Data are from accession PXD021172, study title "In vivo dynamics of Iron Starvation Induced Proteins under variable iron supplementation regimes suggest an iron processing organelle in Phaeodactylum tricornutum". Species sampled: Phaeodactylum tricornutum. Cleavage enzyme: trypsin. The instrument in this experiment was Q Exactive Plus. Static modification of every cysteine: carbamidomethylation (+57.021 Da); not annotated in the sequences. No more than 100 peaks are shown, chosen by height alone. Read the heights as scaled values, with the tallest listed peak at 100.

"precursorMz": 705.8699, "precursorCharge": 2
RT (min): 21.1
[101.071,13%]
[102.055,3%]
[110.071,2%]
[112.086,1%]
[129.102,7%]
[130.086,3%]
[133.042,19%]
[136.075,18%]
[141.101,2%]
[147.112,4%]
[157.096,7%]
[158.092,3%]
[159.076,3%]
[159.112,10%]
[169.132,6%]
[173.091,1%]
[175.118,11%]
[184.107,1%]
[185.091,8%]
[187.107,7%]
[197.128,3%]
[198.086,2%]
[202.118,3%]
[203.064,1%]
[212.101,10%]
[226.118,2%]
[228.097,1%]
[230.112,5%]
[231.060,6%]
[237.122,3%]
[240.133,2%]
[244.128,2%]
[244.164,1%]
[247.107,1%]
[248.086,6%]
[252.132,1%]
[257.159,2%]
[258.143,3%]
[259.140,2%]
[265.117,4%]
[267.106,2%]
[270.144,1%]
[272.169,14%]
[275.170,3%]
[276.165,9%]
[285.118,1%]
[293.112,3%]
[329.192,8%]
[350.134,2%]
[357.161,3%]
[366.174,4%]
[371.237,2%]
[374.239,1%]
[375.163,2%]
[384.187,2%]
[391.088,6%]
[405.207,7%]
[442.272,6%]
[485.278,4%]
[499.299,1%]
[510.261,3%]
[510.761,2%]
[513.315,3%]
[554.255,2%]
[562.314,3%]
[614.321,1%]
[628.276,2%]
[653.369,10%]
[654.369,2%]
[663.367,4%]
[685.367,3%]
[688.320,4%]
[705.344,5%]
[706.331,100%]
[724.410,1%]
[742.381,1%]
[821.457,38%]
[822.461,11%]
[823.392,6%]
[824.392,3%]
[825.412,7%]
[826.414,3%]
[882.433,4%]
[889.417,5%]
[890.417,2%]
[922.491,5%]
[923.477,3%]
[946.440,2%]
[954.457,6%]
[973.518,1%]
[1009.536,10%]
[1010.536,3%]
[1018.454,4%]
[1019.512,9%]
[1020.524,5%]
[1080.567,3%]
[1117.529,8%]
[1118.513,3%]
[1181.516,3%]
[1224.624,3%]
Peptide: SVGSASTPAPAPVNR
Estimated confidence: firm, 99%
Next best: nothing close
Chemical formula: C59H99N19O21
Theoretical neutral mass: 1409.7263 Da
Error: -0.7 ppm
Protein: MYND-type domain-containing protein (PTTT1_LOCUS35208, A0A8J9SBR7)
Position in protein: 173-187
Protein's organism: Phaeodactylum tricornutum
Labelled peaks: y1+ (175.12) | y4+ (485.28) | y6+ (653.37) | y7+ (724.41) | y8+ (821.46) | y10+ (1009.54) | y11+ (1080.57) | y13+ (1224.62) | b2+ (187.11) | b3+ (244.13) | y1-NH3+ (158.09) | b3-H2O+ (226.12) | b5-H2O+ (384.19) | a2+ (159.11) | int APA (240.13) | int TPA-H2O (252.13) | int TPA (270.14) | Imm-R-NH3 (112.09) | y6+ isotope (654.37) | y8+ isotope (822.46) | y10+ isotope (1010.54)